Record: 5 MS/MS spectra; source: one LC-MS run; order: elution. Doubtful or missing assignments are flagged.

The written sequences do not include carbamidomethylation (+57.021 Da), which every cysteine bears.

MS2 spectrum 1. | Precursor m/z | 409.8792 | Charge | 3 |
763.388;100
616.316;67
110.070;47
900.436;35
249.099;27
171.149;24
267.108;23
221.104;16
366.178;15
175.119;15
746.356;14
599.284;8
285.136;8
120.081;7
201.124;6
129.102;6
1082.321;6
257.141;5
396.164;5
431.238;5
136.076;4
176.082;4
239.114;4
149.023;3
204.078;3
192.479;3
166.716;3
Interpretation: VVEHFGQQQR
Chance of being right: 90%
Peak assignments:
| m/z | ion |
|---|---|
| 175.119 | y1 |
| 431.238 | y3 |
| 616.316 | y5 |
| 763.388 | y6 |
| 900.436 | y7 |
| 599.284 | y5-NH3 |
| 746.356 | y6-NH3 |
| 171.149 | a2 |
| 239.114 | internal EH-CO |
| 249.099 | internal EH-H2O |
| 257.141 | internal HF-CO |
| 267.108 | internal EH |
| 285.136 | internal HF |
| 366.178 | internal VEH |
| 110.070 | immonium H |
| 120.081 | immonium F |

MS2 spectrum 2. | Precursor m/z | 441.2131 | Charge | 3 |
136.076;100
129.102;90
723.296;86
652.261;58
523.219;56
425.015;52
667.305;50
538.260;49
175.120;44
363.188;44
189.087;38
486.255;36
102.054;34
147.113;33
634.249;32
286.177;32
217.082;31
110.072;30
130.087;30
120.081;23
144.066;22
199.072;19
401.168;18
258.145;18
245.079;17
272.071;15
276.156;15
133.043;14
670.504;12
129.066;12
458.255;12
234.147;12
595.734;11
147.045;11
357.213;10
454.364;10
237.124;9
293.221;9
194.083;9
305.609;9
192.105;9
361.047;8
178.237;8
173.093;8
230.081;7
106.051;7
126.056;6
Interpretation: unknown

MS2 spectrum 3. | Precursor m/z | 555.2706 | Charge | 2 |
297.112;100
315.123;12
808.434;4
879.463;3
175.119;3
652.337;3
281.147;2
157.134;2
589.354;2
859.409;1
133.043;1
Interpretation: no peptide assigned

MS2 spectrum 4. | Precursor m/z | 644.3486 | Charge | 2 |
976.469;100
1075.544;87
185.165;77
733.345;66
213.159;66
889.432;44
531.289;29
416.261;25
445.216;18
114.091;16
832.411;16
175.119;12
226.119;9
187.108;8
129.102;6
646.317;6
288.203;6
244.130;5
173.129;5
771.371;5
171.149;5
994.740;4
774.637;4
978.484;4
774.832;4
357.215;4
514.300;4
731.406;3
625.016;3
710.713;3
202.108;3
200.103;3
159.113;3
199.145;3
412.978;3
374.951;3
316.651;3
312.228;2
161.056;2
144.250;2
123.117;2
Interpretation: IVVSGVSDDQIR
Chance of being right: 99%
Peak assignments:
| m/z | ion |
|---|---|
| 175.119 | y1 |
| 288.203 | y2 |
| 416.261 | y3 |
| 531.289 | y4 |
| 646.317 | y5 |
| 733.345 | y6 |
| 832.411 | y7 |
| 889.432 | y8 |
| 976.469 | y9 |
| 1075.544 | y10 |
| 213.159 | b2 |
| 312.228 | b3 |
| 185.165 | a2 |
| 159.113 | internal VS-CO |
| 171.149 | internal VV-CO |
| 187.108 | internal VS |
| 199.145 | internal VV |
| 226.119 | internal VSG-H2O |
| 244.130 | internal VSG |

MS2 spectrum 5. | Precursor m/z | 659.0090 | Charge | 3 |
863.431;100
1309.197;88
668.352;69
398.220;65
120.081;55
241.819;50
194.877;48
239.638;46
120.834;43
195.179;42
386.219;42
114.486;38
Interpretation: FIHAAAGFSPLDVM[+15.9949]LGGQK
Chance of being right: 60%
Peak assignments:
| m/z | ion |
|---|---|
| 863.431 | y8 |
| 398.220 | b3 |
| 668.352 | b7 |
| 120.081 | immonium F |

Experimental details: Species: Acanthamoeba castellanii str. Neff. Sample conditions: strain: Neff; material: purified mature cyst walls. The peptides result from digestion with trypsin.